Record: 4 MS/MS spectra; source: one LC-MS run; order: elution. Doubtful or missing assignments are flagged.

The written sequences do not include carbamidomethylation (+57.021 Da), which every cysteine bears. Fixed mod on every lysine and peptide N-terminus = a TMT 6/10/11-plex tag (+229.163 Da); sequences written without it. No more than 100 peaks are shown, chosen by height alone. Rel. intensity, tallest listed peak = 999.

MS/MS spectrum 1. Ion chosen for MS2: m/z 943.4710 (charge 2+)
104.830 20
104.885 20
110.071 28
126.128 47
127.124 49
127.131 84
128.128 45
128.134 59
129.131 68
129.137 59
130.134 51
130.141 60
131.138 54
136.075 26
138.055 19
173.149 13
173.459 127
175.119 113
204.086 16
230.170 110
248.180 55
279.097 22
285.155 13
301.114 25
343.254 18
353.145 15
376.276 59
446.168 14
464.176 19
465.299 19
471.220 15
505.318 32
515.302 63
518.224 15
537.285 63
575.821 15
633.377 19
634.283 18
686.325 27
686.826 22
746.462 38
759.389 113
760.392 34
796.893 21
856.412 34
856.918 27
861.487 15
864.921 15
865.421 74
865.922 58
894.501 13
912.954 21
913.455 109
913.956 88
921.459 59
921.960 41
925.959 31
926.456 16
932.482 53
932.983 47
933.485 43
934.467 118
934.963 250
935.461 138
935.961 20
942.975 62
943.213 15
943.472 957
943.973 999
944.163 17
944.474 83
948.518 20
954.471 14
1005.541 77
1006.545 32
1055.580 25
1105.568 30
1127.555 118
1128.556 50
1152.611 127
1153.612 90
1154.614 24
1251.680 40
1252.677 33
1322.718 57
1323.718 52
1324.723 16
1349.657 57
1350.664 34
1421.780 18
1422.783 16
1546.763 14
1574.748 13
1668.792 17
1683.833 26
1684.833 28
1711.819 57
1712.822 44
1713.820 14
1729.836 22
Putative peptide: no peptide assigned

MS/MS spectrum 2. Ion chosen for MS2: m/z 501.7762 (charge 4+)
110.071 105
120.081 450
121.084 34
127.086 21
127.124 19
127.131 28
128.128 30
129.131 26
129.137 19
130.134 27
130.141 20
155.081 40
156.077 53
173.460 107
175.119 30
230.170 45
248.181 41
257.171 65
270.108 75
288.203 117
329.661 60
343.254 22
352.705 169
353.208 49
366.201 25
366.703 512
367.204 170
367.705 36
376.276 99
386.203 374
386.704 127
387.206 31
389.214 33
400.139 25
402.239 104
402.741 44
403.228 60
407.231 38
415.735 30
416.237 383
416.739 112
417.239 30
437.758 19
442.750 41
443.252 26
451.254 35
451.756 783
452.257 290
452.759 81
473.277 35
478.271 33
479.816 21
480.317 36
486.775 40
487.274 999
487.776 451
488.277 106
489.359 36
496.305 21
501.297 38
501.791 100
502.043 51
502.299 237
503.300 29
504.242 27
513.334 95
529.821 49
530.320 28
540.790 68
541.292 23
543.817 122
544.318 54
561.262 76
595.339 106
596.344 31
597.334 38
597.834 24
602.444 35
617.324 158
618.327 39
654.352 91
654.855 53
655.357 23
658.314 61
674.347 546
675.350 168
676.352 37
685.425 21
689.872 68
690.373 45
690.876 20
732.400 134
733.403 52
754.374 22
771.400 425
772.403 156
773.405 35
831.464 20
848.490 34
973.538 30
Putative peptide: HLDHVAALFPGDVDRL, very high, 99%
Modified residues: only the fixed ones
Calculated mass: 2003.0791 Da
Ion assignments: b7++ = 487.274; b6++ = 451.756; y6+ = 674.347; b4++ = 366.703; b7++ isotope = 487.776; imm(F) = 120.081; y7+ = 771.400; b5++ = 416.237; y7++ = 386.203; b6++ isotope = 452.257; b4++ isotope = 367.204; y6+ isotope = 675.350; y5+ = 617.324; y7+ isotope = 772.403; b4+ = 732.400; y7++ isotope = 386.704; b8++ = 543.817; y2+ = 288.203; b5++ isotope = 416.739; b3+ = 595.339; b7++ 2nd isotope = 488.277; imm(H) = 110.071; b6++ 2nd isotope = 452.759; int(PGD) = 270.108; y3+ = 403.228; b8++ isotope = 544.318; b4+ isotope = 733.403; whole tag = 230.170; b6-H2O++ = 442.750; int(PG) = 155.081; y5+ isotope = 618.327; b5-H2O++ = 407.231; y6+ 2nd isotope = 676.352; b2+ = 480.317; b4++ 2nd isotope = 367.705; y7+ 2nd isotope = 773.405; imm(F) isotope = 121.084; b7-H2O++ = 478.271; y7++ 2nd isotope = 387.206; b3+ isotope = 596.344; b5++ 2nd isotope = 417.239; b7+ = 973.538; reporter ion = 128.128; reporter ion = 127.131; reporter ion = 130.134; reporter ion = 129.131; b6-H2O++ isotope = 443.252; y7-NH3+ = 754.374; int(PG-CO) = 127.086; b5+ = 831.464; reporter ion = 130.141; reporter ion = 127.124; reporter ion = 129.137

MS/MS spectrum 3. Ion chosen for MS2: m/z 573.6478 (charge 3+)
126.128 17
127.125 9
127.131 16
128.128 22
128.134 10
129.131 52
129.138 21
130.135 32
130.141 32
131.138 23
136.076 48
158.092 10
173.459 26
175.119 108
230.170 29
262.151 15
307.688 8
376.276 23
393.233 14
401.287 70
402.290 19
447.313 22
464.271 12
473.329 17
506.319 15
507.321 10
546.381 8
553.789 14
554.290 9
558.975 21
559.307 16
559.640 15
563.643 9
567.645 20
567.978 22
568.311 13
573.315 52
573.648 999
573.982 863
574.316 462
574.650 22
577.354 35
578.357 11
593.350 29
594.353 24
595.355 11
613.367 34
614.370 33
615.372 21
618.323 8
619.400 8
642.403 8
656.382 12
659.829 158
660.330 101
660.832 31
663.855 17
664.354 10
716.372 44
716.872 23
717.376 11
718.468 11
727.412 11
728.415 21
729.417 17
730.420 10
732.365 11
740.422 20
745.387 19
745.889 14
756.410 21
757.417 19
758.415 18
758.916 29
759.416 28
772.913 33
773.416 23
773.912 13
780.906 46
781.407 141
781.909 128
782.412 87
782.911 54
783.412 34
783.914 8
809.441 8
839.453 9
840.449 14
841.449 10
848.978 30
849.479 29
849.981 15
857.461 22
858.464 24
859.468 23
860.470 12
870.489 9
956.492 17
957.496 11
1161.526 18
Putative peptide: unassigned

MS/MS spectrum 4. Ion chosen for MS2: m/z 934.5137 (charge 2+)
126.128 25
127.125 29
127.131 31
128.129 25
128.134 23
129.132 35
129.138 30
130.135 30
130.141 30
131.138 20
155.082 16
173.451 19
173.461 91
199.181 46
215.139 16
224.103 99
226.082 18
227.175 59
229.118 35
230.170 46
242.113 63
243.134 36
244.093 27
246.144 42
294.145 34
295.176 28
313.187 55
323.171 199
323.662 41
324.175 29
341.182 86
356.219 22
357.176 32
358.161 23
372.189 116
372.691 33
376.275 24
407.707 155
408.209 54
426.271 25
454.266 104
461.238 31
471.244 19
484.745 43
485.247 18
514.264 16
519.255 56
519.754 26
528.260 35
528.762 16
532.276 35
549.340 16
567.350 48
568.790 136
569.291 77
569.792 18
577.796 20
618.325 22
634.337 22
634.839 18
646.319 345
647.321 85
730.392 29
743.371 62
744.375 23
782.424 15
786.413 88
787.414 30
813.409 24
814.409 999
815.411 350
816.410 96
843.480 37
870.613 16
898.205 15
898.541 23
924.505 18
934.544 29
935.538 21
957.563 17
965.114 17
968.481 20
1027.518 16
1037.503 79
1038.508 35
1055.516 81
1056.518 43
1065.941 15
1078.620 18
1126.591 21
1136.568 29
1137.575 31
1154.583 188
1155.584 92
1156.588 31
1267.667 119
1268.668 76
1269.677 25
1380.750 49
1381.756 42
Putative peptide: ACANPAPGSVILLENL, very high, 99%
Modified residues: only the fixed ones
Calculated mass: 1867.0076 Da
Ion assignments: b6+ = 814.409; b6+ isotope = 815.411; b4+ = 646.319; int(PAPG) = 323.171; b10+ = 1154.583; b11+ = 1267.667; int(PGSVI) = 454.266; int(PGS-H2O) = 224.103; b6+ 2nd isotope = 816.410; b10+ isotope = 1155.584; a6+ = 786.413; int(PGSV) = 341.182; b4+ isotope = 647.321; b9+ = 1055.516; b9-H2O+ = 1037.503; b11+ isotope = 1268.668; int(PGS) = 242.113; b5+ = 743.371; int(IL) = 227.175; b12+ = 1380.750; int(PGSVIL) = 567.350; int(IL-CO) = 199.181; whole tag = 230.170; b9+ isotope = 1056.518; y2+ = 246.144; b12+ isotope = 1381.756; int(LE) = 243.134; b9-H2O+ isotope = 1038.508; reporter ion = 129.132; b3+ = 532.276; y2-NH3+ = 229.118; y3-H2O+ = 357.176; b2+ = 461.238; reporter ion = 127.131; b10+ 2nd isotope = 1156.588; b10-H2O+ isotope = 1137.575; a6+ isotope = 787.414; reporter ion = 130.135; reporter ion = 129.138; reporter ion = 130.141; reporter ion = 127.125; int(PAPG) isotope = 324.175; b10-H2O+ = 1136.568; int(EN) = 244.093; reporter ion = 128.129; b11+ 2nd isotope = 1269.677; reporter ion = 126.128; y3-NH3+ = 358.161; b5+ isotope = 744.375; reporter ion = 128.134; int(LLE) = 356.219; a4+ = 618.325; a10+ = 1126.591; b8+ = 968.481; reporter ion = 131.138; y4-NH3+ = 471.244; int(EN-H2O) = 226.082; y9+ = 957.563; int(PG) = 155.082; int(LE-CO) = 215.139; b3-H2O+ = 514.264; a9+ = 1027.518

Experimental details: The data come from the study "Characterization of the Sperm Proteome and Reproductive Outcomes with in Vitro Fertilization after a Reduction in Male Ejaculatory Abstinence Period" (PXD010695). The analysed material came from Homo sapiens. The sample: material: sperm from semen; clinical group: normal. For digestion, trypsin was used. Instrument: Orbitrap Fusion (fragmentation by HCD).